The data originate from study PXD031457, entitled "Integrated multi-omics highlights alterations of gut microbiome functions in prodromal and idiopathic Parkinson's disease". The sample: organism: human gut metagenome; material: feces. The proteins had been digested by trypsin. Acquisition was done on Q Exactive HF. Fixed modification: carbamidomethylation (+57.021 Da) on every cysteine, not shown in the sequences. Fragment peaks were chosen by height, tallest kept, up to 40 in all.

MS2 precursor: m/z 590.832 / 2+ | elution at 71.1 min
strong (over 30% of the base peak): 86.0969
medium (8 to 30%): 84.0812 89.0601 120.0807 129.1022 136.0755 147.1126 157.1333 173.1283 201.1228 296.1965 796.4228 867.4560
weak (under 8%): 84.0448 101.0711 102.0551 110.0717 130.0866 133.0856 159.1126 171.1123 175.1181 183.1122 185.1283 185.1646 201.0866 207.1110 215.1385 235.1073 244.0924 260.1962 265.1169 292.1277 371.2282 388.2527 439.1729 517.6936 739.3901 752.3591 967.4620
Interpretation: LSLAGSTYQLK
Match confidence: 0.99
Theoretical neutral mass: 1179.6499 Da | Backbone bonds with an ion: 7 of 10 | Measured neutral mass: 1179.649 Da | Order not fixed by the main ion series: L1-S2, S6-Y8
Fragment annotation: 147.1126: y1 +K, 260.1962: y2 +L, 388.2527: y3 +Q, 739.3901: y6 +STY, 796.4228: y7 +G, 867.4560: y8 +A, 201.1228: b2 +LS, 129.1022: y1-H2O, 130.0866: y1-NH3, 371.2282: y3-NH3, 183.1122: b2-H2O, 296.1965: b3-H2O, 173.1283: a2, 157.1333: int LA-CO, 185.1283: int LA, 265.1169: int TY, 292.1277: int YQ, 84.0448: imm Q-NH3, 84.0812: imm K-NH3, 86.0969: imm L/I, 101.0711: imm Q, 136.0755: imm Y